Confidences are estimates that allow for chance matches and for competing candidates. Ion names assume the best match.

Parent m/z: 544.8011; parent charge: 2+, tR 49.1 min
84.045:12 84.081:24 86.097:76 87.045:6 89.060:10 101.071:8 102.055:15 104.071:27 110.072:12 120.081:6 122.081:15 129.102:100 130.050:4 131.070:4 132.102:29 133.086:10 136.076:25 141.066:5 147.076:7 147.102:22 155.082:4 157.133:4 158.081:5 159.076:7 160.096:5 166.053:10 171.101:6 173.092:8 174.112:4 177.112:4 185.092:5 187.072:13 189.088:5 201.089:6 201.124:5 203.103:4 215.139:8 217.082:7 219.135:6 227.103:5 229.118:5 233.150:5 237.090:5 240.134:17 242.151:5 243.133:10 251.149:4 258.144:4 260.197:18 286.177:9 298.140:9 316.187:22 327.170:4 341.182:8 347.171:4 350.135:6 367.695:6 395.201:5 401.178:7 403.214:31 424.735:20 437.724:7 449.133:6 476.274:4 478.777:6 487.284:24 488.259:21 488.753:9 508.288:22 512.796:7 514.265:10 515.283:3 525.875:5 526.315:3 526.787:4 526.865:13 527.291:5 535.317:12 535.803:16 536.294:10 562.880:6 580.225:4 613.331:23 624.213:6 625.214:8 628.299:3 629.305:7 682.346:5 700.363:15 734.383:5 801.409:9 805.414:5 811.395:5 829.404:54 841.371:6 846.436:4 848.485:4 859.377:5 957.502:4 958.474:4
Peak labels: [(132.10, "y1"), (260.20, "y2"), (476.27, "y4"), (401.18, "b3"), (514.27, "b4"), (613.33, "b5"), (700.36, "b6"), (829.40, "b7"), (957.50, "b8"), (682.35, "b6-18"), (811.40, "b7-18"), (801.41, "a7"), (536.29, "parent-17^2"), (84.05, "imm E-18"), (84.08, "imm K-17"), (86.10, "imm L/I"), (102.06, "imm E")]
Candidates:
- REDLVSEKL (almost certain)
Modified residues: none
Calculated mass: 1087.5873 Da
Error: +0.3 ppm
Intensity explained: 29%
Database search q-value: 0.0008
Protein match: Girdin (CCDC88A, Q3V6T2)
Organism: Homo sapiens
Stretches of unproven order: R1-D3

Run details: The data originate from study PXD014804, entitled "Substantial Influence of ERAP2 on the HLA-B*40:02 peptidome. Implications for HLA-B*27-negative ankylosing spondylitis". Derived from Homo sapiens. Recorded for this sample: strain: HMy2.C1R transfected with HLA-B*40:02; material: B lymphoblastoid cells; extract: HLA class I-bound peptides (W6/32 immunoaffinity, acid elution). The spectra come from peptides that were not subjected to protease digestion. Fragmentation by HCD; spectra measured on Q Exactive.